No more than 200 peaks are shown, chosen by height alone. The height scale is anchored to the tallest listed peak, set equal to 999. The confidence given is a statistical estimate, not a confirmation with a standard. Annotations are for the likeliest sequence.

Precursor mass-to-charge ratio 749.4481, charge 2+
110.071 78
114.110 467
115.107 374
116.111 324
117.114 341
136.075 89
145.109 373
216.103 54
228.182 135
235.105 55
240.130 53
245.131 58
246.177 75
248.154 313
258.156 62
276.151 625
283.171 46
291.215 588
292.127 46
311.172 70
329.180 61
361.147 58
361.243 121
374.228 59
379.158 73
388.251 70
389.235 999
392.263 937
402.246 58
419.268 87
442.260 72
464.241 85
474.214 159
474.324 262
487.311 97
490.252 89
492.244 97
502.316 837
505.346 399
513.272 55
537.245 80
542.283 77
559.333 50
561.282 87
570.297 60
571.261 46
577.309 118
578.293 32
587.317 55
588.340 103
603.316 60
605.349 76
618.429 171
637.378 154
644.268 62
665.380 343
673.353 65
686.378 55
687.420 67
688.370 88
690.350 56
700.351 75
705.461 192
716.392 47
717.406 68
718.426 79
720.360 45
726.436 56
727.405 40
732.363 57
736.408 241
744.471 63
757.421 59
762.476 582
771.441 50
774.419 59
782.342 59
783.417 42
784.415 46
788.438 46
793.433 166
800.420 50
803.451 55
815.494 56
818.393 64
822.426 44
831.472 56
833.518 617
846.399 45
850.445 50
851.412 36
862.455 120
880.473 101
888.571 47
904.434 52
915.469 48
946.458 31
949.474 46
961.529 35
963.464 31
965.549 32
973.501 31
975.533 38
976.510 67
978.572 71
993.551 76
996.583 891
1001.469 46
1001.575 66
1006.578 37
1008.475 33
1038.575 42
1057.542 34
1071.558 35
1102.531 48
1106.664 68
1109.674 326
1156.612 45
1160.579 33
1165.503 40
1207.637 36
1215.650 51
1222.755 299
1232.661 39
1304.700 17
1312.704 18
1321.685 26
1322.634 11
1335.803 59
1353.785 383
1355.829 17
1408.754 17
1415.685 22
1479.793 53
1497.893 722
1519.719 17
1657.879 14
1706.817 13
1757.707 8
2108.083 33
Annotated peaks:
m/z 389.235: b2
m/z 392.263: y2
m/z 996.583: y8
m/z 502.316: b3
m/z 1497.893: prec
m/z 276.151: b1
m/z 833.518: y7
m/z 291.215: y1
m/z 762.476: y6
m/z 114.110: reporter
m/z 505.346: y3
m/z 115.107: reporter
m/z 145.109: whole tag
m/z 665.380: b4
m/z 117.114: reporter
m/z 1109.674: y9
m/z 116.111: reporter
m/z 248.154: a1
m/z 1222.755: y10
m/z 474.324: a3
m/z 736.408: b5
m/z 705.461: y5
m/z 618.429: y4
m/z 793.433: b6
m/z 361.243: a2
m/z 862.455: b7-H2O
m/z 880.473: b7
m/z 136.075: imm Y
m/z 993.551: b8
m/z 379.158: internal YAGS
m/z 978.572: y8-H2O
m/z 744.471: y6-H2O
m/z 329.180: internal AGSL
m/z 815.494: y7-H2O
m/z 292.127: internal YAG
m/z 975.533: b8-H2O
Match: [+144.1021]-MLIYAGSLITK[+144.1021]
Estimated confidence: 99%
PTMs: an iTRAQ 4-plex tag on the N-terminus and an iTRAQ 4-plex tag on K11 | Calculated monoisotopic mass: 1496.8880 Da | Error: -4.2 ppm | Matched intensity: 67% | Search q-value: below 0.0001

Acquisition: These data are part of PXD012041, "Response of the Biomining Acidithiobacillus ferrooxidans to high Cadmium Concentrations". The sample was taken from Acidithiobacillus ferrooxidans ATCC 53993. Conditions of this sample: strain: ATCC 53993; material: cells; itraq mix: control (114), adapted to 100 mM CdSO4 (115), 60 min shock in 75 mM CdSO4 (116). The protein sample was treated with trypsin for digestion. Instrument of acquisition: TripleTOF 5600.